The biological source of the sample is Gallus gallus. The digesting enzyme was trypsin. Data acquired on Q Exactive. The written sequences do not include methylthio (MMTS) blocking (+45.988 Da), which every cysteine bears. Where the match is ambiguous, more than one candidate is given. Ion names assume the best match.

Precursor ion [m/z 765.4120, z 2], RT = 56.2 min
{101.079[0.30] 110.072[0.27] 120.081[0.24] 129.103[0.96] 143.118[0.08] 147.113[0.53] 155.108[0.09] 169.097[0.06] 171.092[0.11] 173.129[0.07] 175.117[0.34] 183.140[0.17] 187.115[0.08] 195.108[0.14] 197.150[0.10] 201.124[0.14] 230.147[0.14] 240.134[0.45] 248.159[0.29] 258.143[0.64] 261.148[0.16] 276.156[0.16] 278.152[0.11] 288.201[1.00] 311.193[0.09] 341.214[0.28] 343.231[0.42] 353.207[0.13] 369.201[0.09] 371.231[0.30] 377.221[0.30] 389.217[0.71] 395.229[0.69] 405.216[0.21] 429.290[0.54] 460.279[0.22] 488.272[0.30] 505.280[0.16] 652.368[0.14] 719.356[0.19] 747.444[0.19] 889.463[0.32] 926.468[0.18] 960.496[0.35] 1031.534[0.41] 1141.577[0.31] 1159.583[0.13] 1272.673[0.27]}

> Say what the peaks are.
* 147.113 = y1 +K
* 276.156 = y2 +E
* 460.279 = y4 +AL
* 719.356 = y7 +SGD
* 889.463 = y9 +GL
* 960.496 = y10 +A
* 1031.534 = y11 +A
* 1159.583 = y12 +Q
* 1272.673 = y13 +L
* 258.143 = b2 +KE
* 371.231 = b3 +L
* 1141.577 = b12
* 129.103 = y1-18
* 240.134 = b2-18
* 230.147 = a2
* 343.231 = a3

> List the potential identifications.
  KELQAAGLSGDALEK [99%]

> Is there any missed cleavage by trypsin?
The sequence shows 1: after K1.

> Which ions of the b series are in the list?
b2, b3 and b12.

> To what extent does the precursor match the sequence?
A theoretical m/z of 765.4121 puts the error at -0.2 ppm.

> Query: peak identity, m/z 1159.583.
The annotation at m/z 1159.583 is y12, which stands for the last 12 residues (QAAGLSGDALEK), charge 1+.